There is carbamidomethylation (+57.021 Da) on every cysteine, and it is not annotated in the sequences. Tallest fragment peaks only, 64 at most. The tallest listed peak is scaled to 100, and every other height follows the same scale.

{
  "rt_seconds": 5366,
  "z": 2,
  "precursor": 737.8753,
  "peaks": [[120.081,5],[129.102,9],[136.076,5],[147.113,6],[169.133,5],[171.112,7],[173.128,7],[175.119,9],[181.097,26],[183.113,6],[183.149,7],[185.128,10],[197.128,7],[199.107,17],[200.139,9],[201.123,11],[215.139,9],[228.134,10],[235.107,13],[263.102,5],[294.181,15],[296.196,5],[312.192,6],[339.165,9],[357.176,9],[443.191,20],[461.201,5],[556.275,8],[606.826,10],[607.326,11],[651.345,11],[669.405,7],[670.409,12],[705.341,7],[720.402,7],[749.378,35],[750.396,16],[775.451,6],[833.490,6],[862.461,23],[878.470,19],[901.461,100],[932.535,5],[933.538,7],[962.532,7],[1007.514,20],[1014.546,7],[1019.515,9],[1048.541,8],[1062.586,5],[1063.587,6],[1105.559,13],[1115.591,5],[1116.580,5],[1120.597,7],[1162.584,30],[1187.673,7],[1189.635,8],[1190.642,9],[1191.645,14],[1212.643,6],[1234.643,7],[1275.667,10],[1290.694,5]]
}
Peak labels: y1 (147.113), y7 (705.341), y9 (901.461), y10 (1014.546), y11 (1115.591), y12 (1212.643), y12++ (606.826), b2 (263.102), b4 (461.201), y1-H2O (129.102), b4-H2O (443.191), b5-H2O (556.275), a2 (235.107), internal PTI-H2O (294.181), internal PTI (312.192), imm F (120.081), y12++ isotope (607.326)
Peptide: DFPTIPVGDSDALK
Posterior probability: 90%
Modified residues: none | Precursor mass error: +0.6 ppm | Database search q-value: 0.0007 | Neutral mass: 1473.736 Da | Termini: one end was not made by the enzyme | Stretches of unproven order: D1-F2, P6-V7, G8-L13

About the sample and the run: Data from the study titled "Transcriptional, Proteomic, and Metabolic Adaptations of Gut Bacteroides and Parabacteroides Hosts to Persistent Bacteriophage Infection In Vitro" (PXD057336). The sample was digested using trypsin. These are HCD spectra acquired on Orbitrap Exploris 480.